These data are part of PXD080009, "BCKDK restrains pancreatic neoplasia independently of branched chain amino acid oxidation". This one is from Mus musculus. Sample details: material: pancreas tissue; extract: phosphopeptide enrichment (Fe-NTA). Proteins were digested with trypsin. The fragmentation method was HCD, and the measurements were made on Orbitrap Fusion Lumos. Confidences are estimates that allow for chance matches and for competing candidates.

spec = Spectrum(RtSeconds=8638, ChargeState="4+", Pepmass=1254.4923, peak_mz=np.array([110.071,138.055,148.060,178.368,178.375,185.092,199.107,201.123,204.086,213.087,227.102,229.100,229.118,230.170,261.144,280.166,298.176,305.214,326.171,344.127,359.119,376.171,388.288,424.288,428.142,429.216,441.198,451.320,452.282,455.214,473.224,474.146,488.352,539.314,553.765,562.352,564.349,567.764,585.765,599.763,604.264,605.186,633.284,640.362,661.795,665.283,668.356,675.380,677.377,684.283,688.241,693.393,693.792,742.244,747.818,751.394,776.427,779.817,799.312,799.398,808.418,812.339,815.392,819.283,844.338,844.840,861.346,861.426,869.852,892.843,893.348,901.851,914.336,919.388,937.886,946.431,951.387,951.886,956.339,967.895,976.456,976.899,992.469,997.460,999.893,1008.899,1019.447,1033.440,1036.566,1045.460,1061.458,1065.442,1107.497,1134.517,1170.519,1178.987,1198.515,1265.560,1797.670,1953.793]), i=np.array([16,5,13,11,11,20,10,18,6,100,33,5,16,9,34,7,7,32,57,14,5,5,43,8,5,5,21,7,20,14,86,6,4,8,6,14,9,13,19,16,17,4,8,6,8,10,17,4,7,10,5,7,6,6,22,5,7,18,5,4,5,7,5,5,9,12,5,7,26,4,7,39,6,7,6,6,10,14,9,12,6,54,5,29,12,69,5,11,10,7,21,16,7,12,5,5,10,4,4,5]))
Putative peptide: (+304.21)-FSEM(+15.99)MDHMGGDEDVDLPEVDGADDDS(+79.97)QDS(+79.97)DDEK(+304.21)MPDLE
Reliability: 0.55
Other possibilities: (+304.21)-FSEMM(+15.99)DHMGGDEDVDLPEVDGADDDS(+79.97)QDS(+79.97)DDEK(+304.21)MPDLE (prob. 0.45)
These differ only in where the modification sits.
Protein's organism: Mus musculus
Annotated peaks for the leading candidate: y1 (148.060) | y2 (261.144) | y3 (376.171) | y4 (473.224) | y5 (604.264) | y6 (1036.566) | b1 (452.282) | b2 (539.314) | b3 (668.356) | b4 (815.392) | b5 (946.431) | b6 (1061.458) | b7 (1198.515) | b7++ (599.763) | b8++ (665.283) | b9++ (693.792) | b11++ (779.817) | b12++ (844.338) | b13++ (901.851) | b14++ (951.387) | b15++ (1008.899) | b16++ (1065.442) | y4-H2O (455.214) | y13-H3PO4++ (937.886) | b4-CH4SO (751.394) | b6-CH4SO (997.460) | b7-CH4SO (1134.517) | b8-CH4SO (1265.560) | b13-H2O++ (892.843) | b15-H2O++ (999.893) | a1 (424.288) | a3 (640.362) | a7 (1170.519) | DLP internal (326.171) | MPD internal (344.127) | GGDE internal (359.119) | PEVD internal (441.198) | EK(+304.21)M-H2O internal (675.380) | DEK(+304.21) internal (677.377) | EK(+304.21)M internal (693.393) | K(+304.21)MPD internal (776.427) | DEK(+304.21)M internal (808.418) | Imm-H (110.071) | whole tag (305.214) | b12++ iso1 (844.840) | b13-H2O++ iso1 (893.348) | b14++ iso1 (951.886)